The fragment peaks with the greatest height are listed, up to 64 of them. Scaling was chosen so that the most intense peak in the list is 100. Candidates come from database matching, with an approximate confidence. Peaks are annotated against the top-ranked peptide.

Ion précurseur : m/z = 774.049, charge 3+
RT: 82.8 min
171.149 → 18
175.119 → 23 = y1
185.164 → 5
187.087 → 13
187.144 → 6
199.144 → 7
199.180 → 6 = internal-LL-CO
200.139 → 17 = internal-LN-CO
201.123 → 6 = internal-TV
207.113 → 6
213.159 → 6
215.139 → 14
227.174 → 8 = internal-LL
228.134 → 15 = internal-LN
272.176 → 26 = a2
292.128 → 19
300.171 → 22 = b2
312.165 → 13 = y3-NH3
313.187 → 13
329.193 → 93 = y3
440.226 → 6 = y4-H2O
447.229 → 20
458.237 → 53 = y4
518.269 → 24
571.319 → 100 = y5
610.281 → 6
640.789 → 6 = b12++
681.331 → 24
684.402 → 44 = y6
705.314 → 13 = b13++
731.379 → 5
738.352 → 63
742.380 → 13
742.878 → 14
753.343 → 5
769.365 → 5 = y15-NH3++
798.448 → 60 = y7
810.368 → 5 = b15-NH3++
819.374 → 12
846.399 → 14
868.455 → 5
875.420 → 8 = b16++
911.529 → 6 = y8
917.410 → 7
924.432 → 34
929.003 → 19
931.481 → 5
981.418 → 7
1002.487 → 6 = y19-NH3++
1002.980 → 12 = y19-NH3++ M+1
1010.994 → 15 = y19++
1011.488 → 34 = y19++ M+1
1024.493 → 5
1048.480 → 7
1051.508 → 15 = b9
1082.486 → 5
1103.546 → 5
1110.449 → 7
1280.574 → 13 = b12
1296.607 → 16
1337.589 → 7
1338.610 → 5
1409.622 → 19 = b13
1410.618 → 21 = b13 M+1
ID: LWTVEHGPMGGDELNLLEPGR - 0.99
Modified residues: none
Calculated monoisotopic mass: 2319.1318 Da
Matched intensity: 60%
Backbone bonds with an ion: 10 of 20
Source protein: Glucose sorbosone dehydrogenase (Pden_4727, A1BB94)
Measured neutral mass: 2319.125 Da
Order taken from the database: L1-W2, T3-M9, G10-D12, P19-G20

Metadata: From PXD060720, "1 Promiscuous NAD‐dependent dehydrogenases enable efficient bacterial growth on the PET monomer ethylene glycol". Taxonomy: Paracoccus denitrificans SD1. Sample details: material: cells. Protein cleavage by trypsin. Mass spectrometer Orbitrap Exploris 480, fragmentation HCD.